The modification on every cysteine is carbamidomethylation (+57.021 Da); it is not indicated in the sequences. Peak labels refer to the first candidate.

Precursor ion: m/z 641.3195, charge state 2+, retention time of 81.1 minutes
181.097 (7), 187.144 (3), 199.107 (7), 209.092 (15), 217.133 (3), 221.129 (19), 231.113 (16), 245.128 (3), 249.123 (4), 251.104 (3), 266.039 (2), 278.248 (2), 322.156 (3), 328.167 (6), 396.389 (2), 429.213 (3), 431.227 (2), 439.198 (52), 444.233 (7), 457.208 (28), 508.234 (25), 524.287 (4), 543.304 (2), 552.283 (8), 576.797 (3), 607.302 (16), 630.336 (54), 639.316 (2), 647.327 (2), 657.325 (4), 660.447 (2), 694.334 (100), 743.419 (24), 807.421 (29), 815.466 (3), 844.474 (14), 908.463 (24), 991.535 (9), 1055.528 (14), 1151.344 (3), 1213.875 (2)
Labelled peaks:
a2: 199.11
b2-H2O: 209.09
PF-CO internal: 217.13
FT-CO internal: 221.13
FT-H2O internal: 231.11
PF internal: 245.13
FT internal: 249.12
y2: 322.16
y3-CH4SO: 444.23
b4-H2O: 457.21
y3: 508.23
y4-CH4SO: 543.30
y9^2: 576.80
y4: 607.30
y5-CH4SO: 630.34
b6-H2O: 657.33
y5: 694.33
y6-CH4SO: 743.42
y6: 807.42
y7: 908.46
y8-CH4SO: 991.54
y8: 1055.53
Matches:
* EPFTISVWM[Oxidation]R 99%
Modifications: oxidation on M9; Monoisotopic mass: 1280.6223 Da; Cleavages seen: 8 of 9; Precursor neutral mass: 1280.624 Da; Residues whose order the peaks leave open: M9-R10

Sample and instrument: The sample was prepared from Homo sapiens. Sample details: material: cerebrospinal fluid microvesicles. Digestion was done with trypsin. Fragmentation = HCD.